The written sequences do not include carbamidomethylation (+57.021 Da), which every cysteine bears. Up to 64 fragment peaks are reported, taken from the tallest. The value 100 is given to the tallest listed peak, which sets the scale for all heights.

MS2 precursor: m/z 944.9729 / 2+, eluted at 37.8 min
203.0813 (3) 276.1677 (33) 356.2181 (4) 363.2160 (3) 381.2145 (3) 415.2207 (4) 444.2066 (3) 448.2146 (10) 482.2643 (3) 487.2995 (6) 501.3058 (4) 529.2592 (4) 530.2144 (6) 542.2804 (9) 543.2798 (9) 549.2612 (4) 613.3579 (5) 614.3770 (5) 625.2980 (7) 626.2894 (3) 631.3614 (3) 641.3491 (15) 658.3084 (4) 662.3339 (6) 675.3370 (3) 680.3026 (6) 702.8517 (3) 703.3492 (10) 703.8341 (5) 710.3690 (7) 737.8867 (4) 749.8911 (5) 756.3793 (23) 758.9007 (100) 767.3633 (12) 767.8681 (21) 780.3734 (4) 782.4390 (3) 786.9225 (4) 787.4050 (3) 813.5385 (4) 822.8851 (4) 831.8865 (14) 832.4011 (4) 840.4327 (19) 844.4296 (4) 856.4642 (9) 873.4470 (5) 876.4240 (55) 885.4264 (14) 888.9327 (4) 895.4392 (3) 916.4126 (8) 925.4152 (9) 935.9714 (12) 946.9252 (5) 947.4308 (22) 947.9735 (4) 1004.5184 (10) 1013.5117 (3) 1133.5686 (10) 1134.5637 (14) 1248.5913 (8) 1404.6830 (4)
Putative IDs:
  VIE(+14.02)EGVDEKPVMTGDTR | 0.55
Neutral mass: 1887.931 Da
Fragment annotation:
- 276.1677: y2
- 356.2181: b3
- 448.2146: y4
- 542.2804: b5
- 549.2612: y5
- 613.3579: a6
- 641.3491: b6
- 662.3339: b12-17^2
- 680.3026: y6
- 702.8517: y13^2
- 756.3793: b7
- 767.3633: y14^2
- 767.8681: y14^2 iso1
- 876.4240: y8
- 885.4264: b8
- 895.4392: y16^2
- 935.9714: prec-18^2
- 1004.5184: y9
- 1013.5117: b9
- 1133.5686: y10
- 1248.5913: y11
- 1404.6830: y13

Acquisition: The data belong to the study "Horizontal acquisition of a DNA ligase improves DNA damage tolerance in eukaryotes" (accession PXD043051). The sample derives from Adineta vaga. Sample conditions: material: whole animal soluble protein extract. Proteolysis: trypsin. The data come from timsTOF Pro.